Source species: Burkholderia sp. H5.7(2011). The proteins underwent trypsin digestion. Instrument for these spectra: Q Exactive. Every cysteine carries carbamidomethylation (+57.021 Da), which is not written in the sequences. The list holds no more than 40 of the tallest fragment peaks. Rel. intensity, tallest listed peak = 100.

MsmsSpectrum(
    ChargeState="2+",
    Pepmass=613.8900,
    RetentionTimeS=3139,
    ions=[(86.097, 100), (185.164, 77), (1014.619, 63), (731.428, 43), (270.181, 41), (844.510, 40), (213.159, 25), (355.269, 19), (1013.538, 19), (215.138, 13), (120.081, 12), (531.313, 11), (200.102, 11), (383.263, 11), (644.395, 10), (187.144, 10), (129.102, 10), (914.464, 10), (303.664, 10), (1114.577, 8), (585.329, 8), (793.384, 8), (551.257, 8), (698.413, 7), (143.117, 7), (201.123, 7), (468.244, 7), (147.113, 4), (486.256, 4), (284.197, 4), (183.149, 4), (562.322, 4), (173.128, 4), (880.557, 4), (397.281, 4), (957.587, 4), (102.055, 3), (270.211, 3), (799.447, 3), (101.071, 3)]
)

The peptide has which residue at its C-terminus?
That is lysine (K).

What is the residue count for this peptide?
Length: 12 residues.

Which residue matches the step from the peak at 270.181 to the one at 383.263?
A residue mass of 113.084, that of leucine or isoleucine (L/I), matches the observed gap of 113.082.

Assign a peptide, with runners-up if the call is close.
LVGLISIGDLVK
Conf.: 99%

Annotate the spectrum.
* 86.097 = immonium L/I
* 129.102 = y1-H2O+
* 147.113 = y1+
* 173.128 = internal IS-CO
* 185.164 = a2+
* 201.123 = internal IS
* 213.159 = b2+
* 270.181 = b3+
* 284.197 = internal GLI
* 355.269 = a4+
* 383.263 = b4+
* 531.313 = y5+
* 644.395 = y6+
* 731.428 = y7+
* 844.510 = y8+
* 957.587 = y9+
* 1014.619 = y10+